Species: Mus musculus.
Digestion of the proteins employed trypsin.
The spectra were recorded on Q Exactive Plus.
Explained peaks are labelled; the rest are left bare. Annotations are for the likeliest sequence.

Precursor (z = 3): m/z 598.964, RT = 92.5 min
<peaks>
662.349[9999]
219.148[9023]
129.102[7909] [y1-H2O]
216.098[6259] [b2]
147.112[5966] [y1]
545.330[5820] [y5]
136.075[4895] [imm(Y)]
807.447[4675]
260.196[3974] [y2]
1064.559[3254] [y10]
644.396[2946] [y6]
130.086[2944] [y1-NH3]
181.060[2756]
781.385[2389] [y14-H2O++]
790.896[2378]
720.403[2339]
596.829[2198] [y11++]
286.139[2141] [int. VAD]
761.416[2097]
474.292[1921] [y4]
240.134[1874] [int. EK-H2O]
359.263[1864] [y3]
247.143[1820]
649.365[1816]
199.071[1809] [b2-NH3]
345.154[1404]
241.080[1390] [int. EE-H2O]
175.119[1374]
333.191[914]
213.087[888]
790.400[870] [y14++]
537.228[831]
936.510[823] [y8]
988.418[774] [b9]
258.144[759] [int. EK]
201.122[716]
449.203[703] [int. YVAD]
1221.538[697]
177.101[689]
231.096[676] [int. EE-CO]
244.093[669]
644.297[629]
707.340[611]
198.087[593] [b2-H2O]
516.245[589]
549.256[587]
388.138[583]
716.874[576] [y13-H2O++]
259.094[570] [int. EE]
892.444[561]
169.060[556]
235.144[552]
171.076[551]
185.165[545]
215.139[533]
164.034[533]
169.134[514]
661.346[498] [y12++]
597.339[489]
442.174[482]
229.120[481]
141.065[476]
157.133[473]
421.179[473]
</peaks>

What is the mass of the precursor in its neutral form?
In daltons, 1793.870, from (m/z − 1.00728) × 3.

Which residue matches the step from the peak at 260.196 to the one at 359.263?
The spacing comes out at 99.067. That corresponds to valine (V), residue mass 99.068.

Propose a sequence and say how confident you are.
SQEEEKGAEYVADVLK
How sure: 99%

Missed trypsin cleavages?
Yes, 1; the enzyme did not cut after K6.

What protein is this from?
Scinderin (Scin, Q60604), residues 559 to 574.

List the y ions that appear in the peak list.
y1, y2, y3, y4, y5, y6, y8, y10, y11, y12 and y14.